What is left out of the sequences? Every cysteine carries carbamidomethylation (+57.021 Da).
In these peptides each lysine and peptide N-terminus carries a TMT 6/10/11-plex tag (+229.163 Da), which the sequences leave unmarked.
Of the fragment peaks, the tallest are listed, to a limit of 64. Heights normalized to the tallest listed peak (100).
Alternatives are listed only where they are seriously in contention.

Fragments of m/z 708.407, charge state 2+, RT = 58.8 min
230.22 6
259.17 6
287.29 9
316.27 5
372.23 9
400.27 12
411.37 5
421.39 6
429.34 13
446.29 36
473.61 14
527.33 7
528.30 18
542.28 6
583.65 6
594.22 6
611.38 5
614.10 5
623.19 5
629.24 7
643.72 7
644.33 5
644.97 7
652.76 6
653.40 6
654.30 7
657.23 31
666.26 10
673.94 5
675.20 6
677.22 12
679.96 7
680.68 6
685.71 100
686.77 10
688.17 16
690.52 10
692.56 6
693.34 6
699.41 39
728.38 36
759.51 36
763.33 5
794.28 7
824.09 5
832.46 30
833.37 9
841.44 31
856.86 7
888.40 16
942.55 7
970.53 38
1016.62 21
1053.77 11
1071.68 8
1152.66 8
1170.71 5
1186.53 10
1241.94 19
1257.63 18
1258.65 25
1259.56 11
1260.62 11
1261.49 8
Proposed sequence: GLQEALETVAR (prob. 99%)
Chemical formula: C58[13C]4H107N16[15N]O20
Theoretical neutral mass: 1414.7983 Da
Intensity explained: 42%
Protein's organism: Mus musculus
Fragment matches:
  446.29 y4
  759.51 y7 +ALE
  888.40 y8 +E
  1016.62 y9 +Q
  287.29 b1 +G
  400.27 b2 +L
  528.30 b3 +Q
  657.23 b4 +E
  728.38 b5 +A
  841.44 b6 +L
  970.53 b7 +E
  1071.68 b8 +T
  1170.71 b9 +V
  1152.66 b9-H2O
  259.17 a1
  372.23 a2
  942.55 a7
  699.41 parent-H2O^2

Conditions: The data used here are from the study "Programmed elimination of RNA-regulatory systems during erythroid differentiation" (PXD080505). Organisms in this study: Homo sapiens and Mus musculus. Digestion enzyme: trypsin. Tandem mass spectra were obtained by CID. Low-resolution MS/MS; allow 0.5 m/z on fragment masses.